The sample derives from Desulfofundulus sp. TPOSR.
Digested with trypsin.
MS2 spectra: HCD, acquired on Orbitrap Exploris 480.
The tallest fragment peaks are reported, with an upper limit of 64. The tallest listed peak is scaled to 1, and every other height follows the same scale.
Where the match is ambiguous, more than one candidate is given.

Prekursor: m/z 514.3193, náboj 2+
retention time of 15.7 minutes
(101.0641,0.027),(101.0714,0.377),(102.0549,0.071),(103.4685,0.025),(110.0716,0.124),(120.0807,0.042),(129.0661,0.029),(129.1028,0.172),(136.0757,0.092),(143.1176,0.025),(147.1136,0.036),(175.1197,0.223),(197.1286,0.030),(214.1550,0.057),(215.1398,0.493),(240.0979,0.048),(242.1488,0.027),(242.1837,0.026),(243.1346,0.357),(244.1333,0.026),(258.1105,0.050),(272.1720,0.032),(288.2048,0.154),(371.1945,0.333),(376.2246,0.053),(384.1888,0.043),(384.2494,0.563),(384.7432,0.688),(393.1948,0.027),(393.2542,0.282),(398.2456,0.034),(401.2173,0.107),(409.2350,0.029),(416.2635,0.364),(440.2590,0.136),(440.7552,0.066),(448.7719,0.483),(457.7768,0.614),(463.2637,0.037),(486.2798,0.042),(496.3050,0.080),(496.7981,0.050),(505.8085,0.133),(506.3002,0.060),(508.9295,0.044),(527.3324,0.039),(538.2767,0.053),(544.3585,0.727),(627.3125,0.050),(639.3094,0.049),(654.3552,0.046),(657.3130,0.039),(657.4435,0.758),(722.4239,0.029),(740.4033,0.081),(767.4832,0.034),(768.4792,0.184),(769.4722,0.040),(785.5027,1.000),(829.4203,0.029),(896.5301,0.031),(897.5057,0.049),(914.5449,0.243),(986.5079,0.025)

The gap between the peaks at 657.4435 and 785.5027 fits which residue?
The peaks are 128.0592 apart, matching glutamine (Q) with residue mass 128.0586.

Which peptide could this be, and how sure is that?
LEQLKQLR (99%)

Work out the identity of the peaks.
101.0714: imm Q | 102.0549: imm E | 175.1197: y_1 | 214.1550: int. QL-CO | 215.1398: a_2 | 240.0979: int. EQ-H2O | 242.1488: int. QL | 243.1346: b_2 | 258.1105: int. EQ | 288.2048: y_2 | 371.1945: b_3 | 384.7432: y_6-NH3^2 | 393.2542: y_6^2 | 416.2635: y_3 | 448.7719: y_7-H2O^2 | 457.7768: y_7^2 | 505.8085: precursor-NH3^2 | 527.3324: y_4-NH3 | 544.3585: y_4 | 657.4435: y_5 | 722.4239: b_6-H2O | 768.4792: y_6-NH3 | 785.5027: y_6 | 896.5301: y_7-H2O | 914.5449: y_7

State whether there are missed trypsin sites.
1 left uncut: after K5.